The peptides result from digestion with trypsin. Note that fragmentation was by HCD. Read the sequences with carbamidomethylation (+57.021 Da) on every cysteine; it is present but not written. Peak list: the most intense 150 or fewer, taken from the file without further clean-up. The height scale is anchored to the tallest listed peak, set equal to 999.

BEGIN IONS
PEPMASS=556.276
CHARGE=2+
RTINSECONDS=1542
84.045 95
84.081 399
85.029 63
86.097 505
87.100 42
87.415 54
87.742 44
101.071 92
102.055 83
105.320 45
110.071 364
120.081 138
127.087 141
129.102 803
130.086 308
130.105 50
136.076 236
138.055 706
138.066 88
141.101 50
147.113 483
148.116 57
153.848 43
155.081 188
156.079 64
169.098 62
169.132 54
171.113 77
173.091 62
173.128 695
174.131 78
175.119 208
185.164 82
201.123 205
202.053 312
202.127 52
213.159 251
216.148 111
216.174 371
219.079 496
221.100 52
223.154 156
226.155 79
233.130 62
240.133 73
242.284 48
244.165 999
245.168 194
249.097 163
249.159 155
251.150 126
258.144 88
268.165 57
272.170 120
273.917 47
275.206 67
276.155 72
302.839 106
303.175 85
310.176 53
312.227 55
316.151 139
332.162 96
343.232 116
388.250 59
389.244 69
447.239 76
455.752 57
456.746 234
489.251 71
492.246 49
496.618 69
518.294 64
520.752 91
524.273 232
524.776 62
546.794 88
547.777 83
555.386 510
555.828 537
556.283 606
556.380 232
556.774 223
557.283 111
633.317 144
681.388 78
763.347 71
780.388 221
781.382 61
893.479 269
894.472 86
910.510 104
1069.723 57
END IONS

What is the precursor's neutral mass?
1110.537 Da, i.e. (m/z − 1.00728) × 2.

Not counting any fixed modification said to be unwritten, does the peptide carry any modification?
Modified: yes (oxidation on M2).

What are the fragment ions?
147.11,y1
275.21,y2
389.24,y3
518.29,y4
633.32,y5
780.39,y6
893.48,y7
447.24,y7²⁺
520.75,y8²⁺
219.08,b2
332.16,b3
129.10,y1-H2O
130.09,y1-NH3
155.08,b2-CH4SO
268.17,b3-CH4SO
524.27,prec-CH4SO²⁺
84.05,imm E-H2O
84.08,imm K-NH3
86.10,imm L/I
102.06,imm E
120.08,imm F
87.10,imm L/I 13C
130.11,y1-H2O 13C
148.12,y1 13C
524.78,prec-CH4SO²⁺ 13C

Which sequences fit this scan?
AM[Oxidation]LFDENKK
Match confidence: 99%
Could also be: none close